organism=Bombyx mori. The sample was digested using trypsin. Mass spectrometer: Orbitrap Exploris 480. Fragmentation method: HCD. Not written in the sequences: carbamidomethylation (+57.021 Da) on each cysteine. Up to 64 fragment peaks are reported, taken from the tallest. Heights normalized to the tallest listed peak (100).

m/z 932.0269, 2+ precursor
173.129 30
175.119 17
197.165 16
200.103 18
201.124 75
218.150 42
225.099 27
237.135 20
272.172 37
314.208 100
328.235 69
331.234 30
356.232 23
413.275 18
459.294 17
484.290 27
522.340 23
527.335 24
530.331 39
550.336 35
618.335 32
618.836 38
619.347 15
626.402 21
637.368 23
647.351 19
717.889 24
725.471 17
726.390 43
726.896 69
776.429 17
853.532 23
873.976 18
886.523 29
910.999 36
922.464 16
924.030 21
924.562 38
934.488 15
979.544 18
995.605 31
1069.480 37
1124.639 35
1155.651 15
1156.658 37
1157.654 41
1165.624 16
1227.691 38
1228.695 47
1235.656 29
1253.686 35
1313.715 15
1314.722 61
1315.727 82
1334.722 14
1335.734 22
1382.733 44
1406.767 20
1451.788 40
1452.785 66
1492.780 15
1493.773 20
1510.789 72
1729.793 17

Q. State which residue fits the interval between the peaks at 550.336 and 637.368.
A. Observed difference: 87.032. Matching residue: serine (S). Residue mass: 87.032.

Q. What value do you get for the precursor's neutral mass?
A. Result 1862.039 Da; calc: (m/z − 1.00728) × 2.

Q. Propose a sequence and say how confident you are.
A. SLLVHSAGGGVGQAVAQLAK
Estimated probability: 99%

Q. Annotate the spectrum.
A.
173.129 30 a2
175.119 17 unassigned
197.165 16 unassigned
200.103 18 unassigned
201.124 75 b2
218.150 42 y2
225.099 27 unassigned
237.135 20 unassigned
272.172 37 unassigned
314.208 100 b3
328.235 69 unassigned
331.234 30 y3
356.232 23 unassigned
413.275 18 b4
459.294 17 y4
484.290 27 unassigned
522.340 23 a5
527.335 24 unassigned
530.331 39 y5
550.336 35 b5
618.335 32 unassigned
618.836 38 unassigned
619.347 15 unassigned
626.402 21 unassigned
637.368 23 b6
647.351 19 unassigned
717.889 24 unassigned
725.471 17 unassigned
726.390 43 unassigned
726.896 69 unassigned
776.429 17 unassigned
853.532 23 unassigned
873.976 18 unassigned
886.523 29 unassigned
910.999 36 unassigned
922.464 16 unassigned
924.030 21 unassigned
924.562 38 unassigned
934.488 15 unassigned
979.544 18 unassigned
995.605 31 unassigned
1069.480 37 unassigned
1124.639 35 unassigned
1155.651 15 y13
1156.658 37 unassigned
1157.654 41 unassigned
1165.624 16 unassigned
1227.691 38 unassigned
1228.695 47 unassigned
1235.656 29 unassigned
1253.686 35 unassigned
1313.715 15 y15
1314.722 61 unassigned
1315.727 82 unassigned
1334.722 14 unassigned
1335.734 22 unassigned
1382.733 44 unassigned
1406.767 20 unassigned
1451.788 40 unassigned
1452.785 66 unassigned
1492.780 15 unassigned
1493.773 20 unassigned
1510.789 72 unassigned
1729.793 17 unassigned

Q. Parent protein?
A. Enoyl reductase (ER) domain-containing protein (100101183, A0A8R2C9J6), residues 189 to 208.